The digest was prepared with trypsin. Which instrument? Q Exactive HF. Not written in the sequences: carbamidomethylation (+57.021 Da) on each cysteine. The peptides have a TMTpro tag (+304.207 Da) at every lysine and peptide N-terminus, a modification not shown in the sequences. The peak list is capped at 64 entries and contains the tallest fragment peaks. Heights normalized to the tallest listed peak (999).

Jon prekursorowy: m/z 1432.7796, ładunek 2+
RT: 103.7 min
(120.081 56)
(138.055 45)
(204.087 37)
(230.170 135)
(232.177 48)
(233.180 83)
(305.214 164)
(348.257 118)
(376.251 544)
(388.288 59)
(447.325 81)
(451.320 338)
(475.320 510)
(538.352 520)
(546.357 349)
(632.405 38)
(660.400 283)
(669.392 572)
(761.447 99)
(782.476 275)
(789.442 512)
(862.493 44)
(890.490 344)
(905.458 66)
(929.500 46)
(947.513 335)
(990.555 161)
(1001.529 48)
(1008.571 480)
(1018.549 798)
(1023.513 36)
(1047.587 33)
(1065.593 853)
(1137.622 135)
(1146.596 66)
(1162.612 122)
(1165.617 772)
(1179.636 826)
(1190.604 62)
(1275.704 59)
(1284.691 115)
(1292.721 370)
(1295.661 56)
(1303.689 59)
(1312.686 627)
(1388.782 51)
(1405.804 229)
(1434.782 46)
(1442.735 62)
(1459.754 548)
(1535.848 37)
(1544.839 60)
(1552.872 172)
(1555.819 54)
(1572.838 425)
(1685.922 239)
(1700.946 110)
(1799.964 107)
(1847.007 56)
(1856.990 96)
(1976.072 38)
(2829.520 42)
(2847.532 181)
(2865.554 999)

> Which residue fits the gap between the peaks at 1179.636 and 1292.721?
Difference 113.085, in line with leucine or isoleucine (L/I) (residue mass 113.084).

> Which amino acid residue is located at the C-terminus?
K, lysine.

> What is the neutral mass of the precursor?
The expression (m/z − 1.00728) × 2 evaluates to 2863.545 Da.

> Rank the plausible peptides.
#1 AVANETGAFFFLINGPEIMSK	confident

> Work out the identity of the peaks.
1065.593: y7, 1179.636: y8, 1018.549: b8, 1165.617: b9, 1312.686: b10, 669.392: y3, 1459.754: b11, 376.251: b1, 538.352: y2, 789.442: b5, 475.320: b2, 1008.571: y6, 1572.838: b12, 1292.721: y9, 546.357: b3, 890.490: b6, 451.320: y1, 947.513: b7, 660.400: b4, 782.476: y4, 1685.922: b13, 1405.804: y10, 1552.872: y11, 305.214: whole tag, 990.555: y6-H2O, 1137.622: a9, 1162.612: y8-NH3, 348.257: a1, 1284.691: a10, 1799.964: b14, 761.447: a5, 1856.990: b15, 447.325: a2, 1442.735: b11-NH3, 1544.839: a12, 1275.704: y9-NH3, 120.081: imm F, 1295.661: b10-NH3, 1847.007: y13, 1555.819: b12-NH3, 1388.782: y10-NH3, 1001.529: b8-NH3, 929.500: b7-H2O, 862.493: a6, 632.405: a4, 1535.848: y11-NH3, 1047.587: y7-H2O

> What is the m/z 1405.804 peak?
The ion y10 gives the peak at m/z 1405.804; it corresponds to the last 10 residues (LINGPEIMSK), charge 1+.

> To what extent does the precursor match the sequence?
The calculated m/z equals 1432.7792; accordingly, the error equals +0.2 ppm.

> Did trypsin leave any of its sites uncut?
None.

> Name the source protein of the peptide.
Transitional endoplasmic reticulum ATPase (Vcp, P46462), residues 257 to 277.